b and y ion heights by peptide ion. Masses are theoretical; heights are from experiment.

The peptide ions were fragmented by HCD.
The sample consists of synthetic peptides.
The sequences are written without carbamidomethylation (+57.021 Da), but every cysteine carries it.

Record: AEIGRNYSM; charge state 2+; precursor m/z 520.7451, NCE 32
[150.058, 606] <y1>
[201.087, 580] <b2>
[237.090, 270] <y2>
[314.171, 18] <b3>
[321.172, 7] <b6++>
[420.705, 72] <y7++>
[527.294, 40] <b5>
[641.337, 138] <b6>
[670.298, 52] <y5>
[727.319, 858] <y6>
[804.400, 193] <b7>
[840.403, 999] <y7>
[891.432, 190] <b8>
[969.446, 50] <y8>

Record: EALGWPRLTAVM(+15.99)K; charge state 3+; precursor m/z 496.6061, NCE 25
[147.113, 36] <y1>
[201.087, 61] <b2>
[294.148, 25] <y2>
[314.171, 7] <b3>
[371.193, 4] <b4>
[393.217, 13] <y3>
[417.747, 19] <y7++>
[464.254, 13] <y4>
[466.273, 999] <y8++>
[559.313, 237] <y9++>
[565.301, 14] <y5>
[587.824, 907] <y10++>
[644.366, 285] <y11++>
[678.385, 10] <y6>
[679.884, 44] <y12++>
[931.539, 8] <y8>

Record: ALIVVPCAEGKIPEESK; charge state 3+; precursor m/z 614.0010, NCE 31
[147.113, 8] <y1>
[185.128, 204] <b2>
[234.145, 65] <y2>
[298.213, 121] <b3>
[363.187, 25] <y3>
[397.281, 43] <b4>
[492.230, 5] <y4>
[496.349, 6] <b5>
[589.283, 178] <y5>
[624.300, 70] <y11++>
[672.827, 999] <y12++>
[702.367, 33] <y6>
[722.361, 267] <y13++>
[771.895, 76] <y14++>
[828.437, 47] <y15++>
[830.462, 6] <y7>
[887.483, 53] <y8>
[1016.526, 32] <y9>
[1087.563, 59] <y10>
[1247.594, 26] <y11>
[1344.646, 82] <y12>

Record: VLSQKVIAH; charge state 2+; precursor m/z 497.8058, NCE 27
[156.077, 539] <y1>
[213.160, 350] <b2>
[227.114, 178] <y2>
[300.192, 49] <b3>
[340.198, 103] <y3>
[348.214, 19] <y6++>
[391.730, 646] <y7++>
[428.250, 22] <b4>
[439.266, 164] <y4>
[448.272, 512] <y8++>
[556.345, 110] <b5>
[567.361, 168] <y5>
[655.414, 97] <b6>
[695.420, 108] <y6>
[768.498, 128] <b7>
[782.452, 999] <y7>
[839.535, 273] <b8>
[895.536, 81] <y8>

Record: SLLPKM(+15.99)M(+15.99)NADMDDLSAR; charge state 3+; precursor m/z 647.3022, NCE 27
[175.119, 40] <y1>
[201.123, 474] <b2>
[314.207, 135] <b3>
[333.188, 44] <y3>
[446.272, 70] <y4>
[474.238, 12] <b8++>
[509.757, 34] <b9++>
[561.299, 98] <y5>
[567.270, 27] <b10++>
[676.326, 147] <y6>
[701.276, 12] <y12++>
[765.323, 43] <y13++>
[807.367, 112] <y7>
[813.850, 999] <y14++>
[833.426, 12] <b7>
[870.392, 228] <y15++>
[922.393, 202] <y8>
[947.469, 8] <b8>
[993.431, 33] <y9>
[1133.533, 11] <b10>

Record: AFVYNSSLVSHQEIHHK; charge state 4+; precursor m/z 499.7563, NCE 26
[147.113, 49] <y1>
[219.113, 458] <b2>
[284.172, 39] <y2>
[318.181, 160] <b3>
[372.197, 32] <y9+++>
[464.741, 52] <y7++>
[508.257, 316] <y8++>
[557.791, 484] <y9++>
[560.281, 280] <y14+++>
[593.304, 288] <y15+++>
[614.333, 529] <y10++>
[657.849, 376] <y11++>
[701.365, 508] <y12++>
[758.387, 999] <y13++>
[839.918, 417] <y14++>
[1015.507, 36] <y8>

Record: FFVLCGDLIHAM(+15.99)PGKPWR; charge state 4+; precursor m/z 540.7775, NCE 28
[175.119, 15] <y1>
[229.629, 11] <y3++>
[295.144, 589] <b2>
[365.855, 28] <y9+++>
[370.714, 39] <y6++>
[394.213, 143] <b3>
[441.245, 13] <y11+++>
[458.251, 141] <y3>
[479.587, 9] <y12+++>
[479.750, 29] <y8++>
[498.594, 85] <y13+++>
[507.297, 10] <b4>
[548.279, 184] <y9++>
[551.938, 588] <y14+++>
[589.633, 472] <y15+++>
[604.821, 99] <y10++>
[622.655, 143] <y16+++>
[661.364, 98] <y11++>
[671.678, 34] <y17+++>
[718.877, 72] <y12++>
[740.420, 120] <y6>
[747.388, 724] <y13++>
[827.403, 999] <y14++>
[883.945, 231] <y15++>
[887.456, 28] <y7>
[958.493, 33] <y8>
[1095.552, 34] <y9>

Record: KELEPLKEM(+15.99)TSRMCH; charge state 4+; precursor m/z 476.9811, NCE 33
[156.077, 999] <y1>
[250.639, 11] <b4++>
[258.145, 77] <b2>
[299.166, 6] <b5++>
[302.128, 6] <y4++>
[316.107, 60] <y2>
[345.644, 53] <y5++>
[371.229, 76] <b3>
[396.168, 54] <y6++>
[399.172, 33] <y9+++>
[436.867, 10] <y10+++>
[447.148, 34] <y3>
[469.218, 310] <y11+++>
[469.686, 58] <y7++>
[500.271, 191] <b4>
[534.207, 124] <y8++>
[549.927, 11] <y13+++>
[592.941, 30] <y14+++>
[597.324, 61] <b5>
[598.254, 242] <y9++>
[603.249, 22] <y4>
[654.797, 70] <y10++>
[690.281, 35] <y5>
[703.323, 183] <y11++>
[710.408, 25] <b6>
[767.844, 13] <y12++>
[791.329, 53] <y6>
[938.364, 17] <y7>
[1067.407, 30] <y8>
[1195.502, 7] <y9>

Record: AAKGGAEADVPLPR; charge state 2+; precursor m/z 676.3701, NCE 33
[143.081, 36] <b2>
[175.119, 58] <y1>
[271.176, 41] <b3>
[272.172, 94] <y2>
[328.198, 105] <b4>
[385.219, 71] <b5>
[456.257, 65] <b6>
[482.309, 248] <y4>
[581.377, 521] <y5>
[585.299, 41] <b7>
[605.333, 642] <y12++>
[640.852, 118] <y13++>
[696.404, 135] <y6>
[767.441, 195] <y7>
[771.363, 109] <b9>
[870.432, 45] <b10>
[896.484, 184] <y8>
[967.521, 123] <y9>
[1024.542, 241] <y10>
[1081.564, 999] <y11>
[1209.659, 38] <y12>

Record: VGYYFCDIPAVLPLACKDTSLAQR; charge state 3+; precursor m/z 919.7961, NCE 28
[157.097, 21] <b2>
[175.119, 36] <y1>
[303.178, 16] <y2>
[320.160, 469] <b3>
[374.215, 22] <y3>
[459.754, 7] <y8++>
[483.224, 147] <b4>
[487.299, 11] <y4>
[539.769, 20] <y9++>
[574.331, 15] <y5>
[575.288, 28] <y10++>
[630.292, 65] <b5>
[631.830, 7] <y11++>
[675.378, 55] <y6>
[680.356, 310] <y12++>
[736.898, 127] <y13++>
[786.432, 32] <y14++>
[821.951, 21] <y15++>
[870.477, 999] <y16++>
[905.350, 48] <b7>
[918.500, 21] <y8>
[927.019, 132] <y17++>
[984.533, 167] <y18++>
[1018.434, 54] <b8>
[1064.548, 296] <y19++>
[1078.531, 43] <y9>
[1138.082, 262] <y20++>
[1149.568, 33] <y10>
[1186.524, 11] <b10>
[1219.614, 71] <y21++>
[1262.652, 13] <y11>
[1285.592, 15] <b11>
[1301.146, 4] <y22++>
[1329.656, 7] <y23++>
[1359.705, 220] <y12>
[1398.676, 11] <b12>
[1472.789, 50] <y13>
[1571.857, 8] <y14>
[1642.895, 4] <y15>
[1739.947, 28] <y16>

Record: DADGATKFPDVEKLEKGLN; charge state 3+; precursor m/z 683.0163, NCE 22
[133.061, 339] <y1>
[187.071, 229] <b2>
[302.098, 156] <b3>
[401.245, 245] <y7++>
[430.157, 197] <b5>
[465.766, 95] <y8++>
[515.301, 999] <y9++>
[531.205, 120] <b6>
[560.304, 142] <y5>
[621.340, 756] <y11++>
[673.388, 523] <y6>
[687.830, 86] <b13++>
[694.875, 309] <y12++>
[744.372, 163] <b14++>
[758.922, 228] <y13++>
[801.483, 109] <y7>
[806.368, 149] <b8>
[809.446, 603] <y14++>
[844.965, 91] <y15++>
[872.941, 156] <b16++>
[873.475, 432] <y16++>
[930.989, 327] <y17++>
[957.994, 407] <b18++>
[1018.448, 378] <b10>
[1117.516, 105] <b11>
[1246.559, 111] <b12>

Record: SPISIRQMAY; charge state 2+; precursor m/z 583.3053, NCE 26
[182.081, 566] <y1>
[185.092, 328] <b2>
[253.118, 234] <y2>
[298.176, 212] <b3>
[384.159, 29] <y3>
[385.208, 103] <b4>
[391.730, 177] <b7++>
[457.250, 214] <b8++>
[491.263, 69] <y8++>
[492.768, 552] <b9++>
[498.292, 17] <b5>
[512.217, 20] <y4>
[539.789, 468] <y9++>
[654.393, 78] <b6>
[668.318, 225] <y5>
[781.403, 240] <y6>
[782.452, 150] <b7>
[868.435, 999] <y7>
[913.492, 260] <b8>
[981.519, 400] <y8>
[984.530, 298] <b9>
[1078.571, 13] <y9>

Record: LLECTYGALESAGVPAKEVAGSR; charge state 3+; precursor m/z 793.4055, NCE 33
[175.119, 147] <y1>
[227.175, 360] <b2>
[262.151, 44] <y2>
[319.172, 52] <y3>
[356.218, 65] <b3>
[390.210, 72] <y4>
[457.756, 219] <y9++>
[489.278, 90] <y5>
[535.801, 34] <y11++>
[571.320, 45] <y12++>
[614.836, 91] <y13++>
[617.296, 39] <b5>
[618.321, 95] <y6>
[679.357, 136] <y14++>
[735.899, 133] <y15++>
[746.416, 67] <y7>
[771.418, 105] <y16++>
[799.928, 303] <y17++>
[817.453, 74] <y8>
[881.460, 209] <y18++>
[914.505, 999] <y9>
[931.984, 184] <y19++>
[1011.999, 139] <y20++>
[1013.574, 57] <y10>
[1070.595, 222] <y11>
[1076.521, 115] <y21++>
[1141.632, 94] <y12>
[1228.664, 225] <y13>
[1357.707, 176] <y14>
[1470.791, 72] <y15>
[1598.850, 48] <y17>

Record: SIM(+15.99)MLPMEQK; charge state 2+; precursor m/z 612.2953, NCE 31
[147.113, 41] <y1>
[201.123, 194] <b2>
[275.171, 83] <y2>
[348.159, 328] <b3>
[404.214, 63] <y3>
[479.199, 114] <b4>
[512.237, 69] <y8++>
[535.254, 35] <y4>
[592.283, 13] <b5>
[632.307, 999] <y5>
[745.391, 247] <y6>
[876.432, 268] <y7>
[1023.467, 267] <y8>